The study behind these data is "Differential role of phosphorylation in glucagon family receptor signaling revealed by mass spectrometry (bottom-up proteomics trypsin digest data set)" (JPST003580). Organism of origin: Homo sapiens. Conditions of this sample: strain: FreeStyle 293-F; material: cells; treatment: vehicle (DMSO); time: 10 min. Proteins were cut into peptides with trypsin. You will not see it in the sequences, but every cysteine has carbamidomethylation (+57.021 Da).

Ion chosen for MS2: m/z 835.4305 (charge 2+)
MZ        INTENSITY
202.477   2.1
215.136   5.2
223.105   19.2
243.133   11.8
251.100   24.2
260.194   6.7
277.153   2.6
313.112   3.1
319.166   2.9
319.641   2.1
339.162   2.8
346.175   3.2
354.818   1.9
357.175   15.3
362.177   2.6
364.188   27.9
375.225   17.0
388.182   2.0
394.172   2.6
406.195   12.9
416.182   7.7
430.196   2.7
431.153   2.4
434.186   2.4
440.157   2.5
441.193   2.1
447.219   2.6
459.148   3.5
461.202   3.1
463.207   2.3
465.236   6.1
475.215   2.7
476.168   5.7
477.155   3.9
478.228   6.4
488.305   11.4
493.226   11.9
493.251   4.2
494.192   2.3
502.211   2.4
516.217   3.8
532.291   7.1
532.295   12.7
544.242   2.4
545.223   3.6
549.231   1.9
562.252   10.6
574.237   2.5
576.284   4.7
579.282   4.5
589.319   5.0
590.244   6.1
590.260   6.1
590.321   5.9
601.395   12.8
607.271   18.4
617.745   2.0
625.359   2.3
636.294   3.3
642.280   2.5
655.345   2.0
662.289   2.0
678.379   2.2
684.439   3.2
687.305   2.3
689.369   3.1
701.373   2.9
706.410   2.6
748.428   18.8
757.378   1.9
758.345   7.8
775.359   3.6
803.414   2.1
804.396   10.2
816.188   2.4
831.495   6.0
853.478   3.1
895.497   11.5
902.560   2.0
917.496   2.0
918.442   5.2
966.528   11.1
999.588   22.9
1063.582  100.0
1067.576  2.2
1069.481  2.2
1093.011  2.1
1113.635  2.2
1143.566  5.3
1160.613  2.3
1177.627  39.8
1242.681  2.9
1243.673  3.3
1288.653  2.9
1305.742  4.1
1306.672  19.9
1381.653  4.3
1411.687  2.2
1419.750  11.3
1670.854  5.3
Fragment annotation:
ion	m/z
y2	260.194
y3	375.225
y4	488.305
y5	601.395
y6	748.428
y7	895.497
y8	966.528
y9	1063.582
y9^2	532.295
y10	1177.627
y10^2	589.319
y11	1306.672
y12	1419.750
b2	251.100
b3	364.188
b4	493.226
b5	607.271
b7	775.359
b9	1069.481
y7-CH4SO	831.495
y9-CH4SO	999.588
y10-NH3	1160.613
y11-H2O	1288.653
y12-H2O^2	701.373
b3-H2O	346.175
b4-H2O	475.215
b5-NH3	590.244
b6-NH3	687.305
b7-NH3	758.345
a2	223.105
a4	465.236
internal LE	243.133
internal YL	277.153
internal LEN	357.175
internal YLE	406.195
internal PAFM(ox)L	576.284
internal PAFM(ox)LL	689.369
Candidate: SYLENPAFM(ox)LLDLK
Reliability: firm, 99%
Modifications: oxidation on M9 | Formula: C77H120N16O23S | Monoisotopic mass: 1668.8433 Da | Precursor mass error: +1.9 ppm | Protein: Lipoamide acyltransferase component of branched-chain alpha-keto acid dehydrogenase complex, mitochondrial (DBT, P11182) | Location: 469-482 | Taxon: Homo sapiens | Stretches of unproven order: S1-Y2, L13-K14